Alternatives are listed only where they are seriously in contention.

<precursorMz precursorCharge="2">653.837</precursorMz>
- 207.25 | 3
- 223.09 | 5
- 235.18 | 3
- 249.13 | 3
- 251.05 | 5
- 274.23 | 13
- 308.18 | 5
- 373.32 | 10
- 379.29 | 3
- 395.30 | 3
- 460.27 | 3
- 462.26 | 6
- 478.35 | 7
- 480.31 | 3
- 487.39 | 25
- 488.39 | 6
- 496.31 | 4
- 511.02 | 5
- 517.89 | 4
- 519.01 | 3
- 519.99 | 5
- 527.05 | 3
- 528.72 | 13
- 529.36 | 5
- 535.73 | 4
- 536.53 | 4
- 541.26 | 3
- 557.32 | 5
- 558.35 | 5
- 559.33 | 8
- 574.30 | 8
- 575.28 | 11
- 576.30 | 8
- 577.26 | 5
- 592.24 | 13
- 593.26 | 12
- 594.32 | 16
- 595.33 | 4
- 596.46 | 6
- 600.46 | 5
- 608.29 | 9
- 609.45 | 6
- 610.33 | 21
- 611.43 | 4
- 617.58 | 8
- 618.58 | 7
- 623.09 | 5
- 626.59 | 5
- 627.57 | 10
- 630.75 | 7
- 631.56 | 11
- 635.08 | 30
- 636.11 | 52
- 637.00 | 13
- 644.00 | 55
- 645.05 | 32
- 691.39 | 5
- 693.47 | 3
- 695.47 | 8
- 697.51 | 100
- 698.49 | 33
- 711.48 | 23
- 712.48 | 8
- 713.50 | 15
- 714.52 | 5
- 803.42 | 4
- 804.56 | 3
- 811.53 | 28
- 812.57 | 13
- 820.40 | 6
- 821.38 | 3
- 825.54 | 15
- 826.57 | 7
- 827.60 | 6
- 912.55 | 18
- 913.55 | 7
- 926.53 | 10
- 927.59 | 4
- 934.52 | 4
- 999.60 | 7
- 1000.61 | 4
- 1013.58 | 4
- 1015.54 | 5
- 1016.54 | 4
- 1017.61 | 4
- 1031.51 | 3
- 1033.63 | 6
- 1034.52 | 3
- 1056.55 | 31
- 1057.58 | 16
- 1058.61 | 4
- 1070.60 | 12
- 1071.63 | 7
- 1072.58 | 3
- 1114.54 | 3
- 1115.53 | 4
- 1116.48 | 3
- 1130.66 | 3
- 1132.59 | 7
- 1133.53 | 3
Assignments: none
Assignment: no peptide assigned
Neutral mass: 1305.659 Da

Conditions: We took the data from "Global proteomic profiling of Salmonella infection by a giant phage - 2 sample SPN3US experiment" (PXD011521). For digestion, trypsin was used. For these measurements the instrument was LTQ Orbitrap Velos. Expect fragment mass errors of up to 0.5 m/z.